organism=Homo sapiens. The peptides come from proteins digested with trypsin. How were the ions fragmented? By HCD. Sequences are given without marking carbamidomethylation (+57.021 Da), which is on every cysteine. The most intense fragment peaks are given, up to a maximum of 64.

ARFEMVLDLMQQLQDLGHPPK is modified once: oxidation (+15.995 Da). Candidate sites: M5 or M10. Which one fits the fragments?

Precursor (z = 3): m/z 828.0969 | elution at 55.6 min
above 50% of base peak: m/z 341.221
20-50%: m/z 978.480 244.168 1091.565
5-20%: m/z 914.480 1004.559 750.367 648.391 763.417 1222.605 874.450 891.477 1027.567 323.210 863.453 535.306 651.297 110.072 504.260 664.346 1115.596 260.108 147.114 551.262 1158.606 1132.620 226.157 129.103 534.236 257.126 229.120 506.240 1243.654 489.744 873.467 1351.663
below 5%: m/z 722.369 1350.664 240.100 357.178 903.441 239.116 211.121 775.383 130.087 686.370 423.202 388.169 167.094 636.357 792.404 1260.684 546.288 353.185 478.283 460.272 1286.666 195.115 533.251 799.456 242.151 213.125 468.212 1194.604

The modification is assigned to M5: ARFEM(ox)VLDLMQQLQDLGHPPK. The observation of b6 at 750.367, b8 at 978.480 and b9 at 1091.565 is consistent with M5 and inconsistent with M10.

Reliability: 99%
Fragment annotation:
341.221  y3
978.480  b8
244.168  y2
1091.565  b9
914.480  b8-CH4SO
1004.559  y9
750.367  b6
648.391  y6
763.417  y7
1222.605  b10
874.450  y8-NH3
891.477  y8
1027.567  b9-CH4SO
323.210  y3-H2O
863.453  b7
535.306  y5
651.297  b5
110.072  Imm-H
504.260  b4
1115.596  y10-NH3
260.108  internal MQ
147.114  y1
1158.606  b10-CH4SO
1132.620  y10
226.157  y2-H2O
129.103  y1-H2O
257.126  internal QQ
229.120  internal LD
1243.654  y11-NH3
489.744  b8²⁺
873.467  y8-H2O
1351.663  b11 13C
722.369  a6
1350.664  b11
357.178  internal LQD
211.121  b2-NH3
130.087  y1-NH3
686.370  b6-CH4SO
423.202  internal DLGH
388.169  internal MQQ
1260.684  y11
546.288  b9²⁺
478.283  y4
460.272  y4-H2O
1286.666  b11-CH4SO
195.115  internal PP
799.456  b7-CH4SO
242.151  internal QL
1194.604  a10